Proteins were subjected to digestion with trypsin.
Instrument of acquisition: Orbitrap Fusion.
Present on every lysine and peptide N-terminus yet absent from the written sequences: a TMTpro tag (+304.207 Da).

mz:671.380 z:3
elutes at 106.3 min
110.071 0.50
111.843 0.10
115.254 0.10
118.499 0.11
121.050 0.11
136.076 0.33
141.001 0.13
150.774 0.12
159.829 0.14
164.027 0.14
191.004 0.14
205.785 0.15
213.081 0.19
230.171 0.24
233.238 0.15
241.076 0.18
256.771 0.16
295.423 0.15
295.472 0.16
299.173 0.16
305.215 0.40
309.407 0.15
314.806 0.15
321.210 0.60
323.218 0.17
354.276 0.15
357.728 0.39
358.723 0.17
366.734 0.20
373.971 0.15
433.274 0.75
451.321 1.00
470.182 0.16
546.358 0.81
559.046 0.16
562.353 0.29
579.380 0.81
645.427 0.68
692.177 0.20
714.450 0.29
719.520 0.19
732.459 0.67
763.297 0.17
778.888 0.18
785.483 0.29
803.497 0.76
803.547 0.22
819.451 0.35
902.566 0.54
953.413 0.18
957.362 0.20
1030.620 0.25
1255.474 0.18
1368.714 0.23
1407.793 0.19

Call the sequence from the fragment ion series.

The uncharged mass of the precursor at m/z 671.380 (3+) is 2011.118 Da.

Reading from the C-terminal end, the y series starts at water plus a proton (19.018):
y1 451.321: +432.303 = K(+304.21)
y2 579.380: +128.059 = Q
y4 819.451: +240.071 = possibly C + H (order not shown)
From the final y ion to the whole peptide (MH+): 1192.67 = an open gap

The b ladder begins at 1.007 (a proton) and is read from the N-terminus:
b1 433.274: +432.267 = Q with the terminal +304.21
b2 546.358: +113.084 = L/I
b3 645.427: +99.069 = V
b4 732.459: +87.032 = S
b5 803.497: +71.038 = A
b6 902.566: +99.069 = V
b7 1030.620: +128.054 = Q

Between the cleavages of b 1030.620 and y 819.451, by the precursor mass: 163.06 = Y

Result: QLVSAVQY<gap 240.071>QK, incomplete where a mass is shown. Leu and Ile weigh the same, so both are written L.

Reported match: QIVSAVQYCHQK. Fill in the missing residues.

- CH: calculated 240.068, observed 240.071
Whole peptide: calculated 2011.117 Da, measured 2011.118.

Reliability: confident
Matched peaks:
ion	m/z
y1	451.321
y2	579.380
y3^2+	358.723
y4	819.451
b1	433.274
b2	546.358
b3	645.427
b4	732.459
b5	803.497
b6	902.566
b7	1030.620
y2-NH3	562.353
b4-H2O	714.450
b5-H2O	785.483
int CH-CO	213.081
int CH	241.076
int AVQ	299.173
imm(H)	110.071
imm(Y)	136.076
whole tag	305.215